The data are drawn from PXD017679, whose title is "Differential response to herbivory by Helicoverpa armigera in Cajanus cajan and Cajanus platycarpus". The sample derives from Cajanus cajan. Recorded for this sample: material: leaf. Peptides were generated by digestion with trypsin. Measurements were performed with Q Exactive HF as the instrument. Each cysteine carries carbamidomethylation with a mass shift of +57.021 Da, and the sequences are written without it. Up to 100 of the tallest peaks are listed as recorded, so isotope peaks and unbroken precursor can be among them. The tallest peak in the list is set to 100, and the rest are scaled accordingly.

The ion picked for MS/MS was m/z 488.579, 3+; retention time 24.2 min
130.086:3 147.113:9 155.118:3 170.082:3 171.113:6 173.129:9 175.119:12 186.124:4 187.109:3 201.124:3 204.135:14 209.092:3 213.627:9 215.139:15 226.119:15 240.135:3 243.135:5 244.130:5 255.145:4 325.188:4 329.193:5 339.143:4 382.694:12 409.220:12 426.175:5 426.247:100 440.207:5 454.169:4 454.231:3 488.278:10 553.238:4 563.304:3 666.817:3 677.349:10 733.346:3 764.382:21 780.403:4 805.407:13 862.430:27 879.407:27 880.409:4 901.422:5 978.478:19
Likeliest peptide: LEDKVDSGGHPGPR (0.99)
Formula: C61H98N20O22
Share of listed intensity explained: 64%
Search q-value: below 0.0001
From protein: Nitrile-specifier protein 5 (KK1_041683, A0A151R3V5)
Taxon: Cajanus cajan
Order taken from the database: L1-E2, D3-K4, G12-P13
Marked peaks: 175.119 (y1), 213.627 (y4^2), 215.139 (a2), 243.135 (b2), 244.130 (internal DK), 255.145 (y2-NH3), 329.193 (y3), 339.143 (internal SGGH), 382.694 (y8^2), 409.220 (y4-NH3), 426.247 (y4), 440.207 (y9^2), 563.304 (y5), 666.817 (y13-H2O^2), 677.349 (y7), 764.382 (y8), 879.407 (y9), 880.409 (y9 M+1), 901.422 (b9), 978.478 (y10)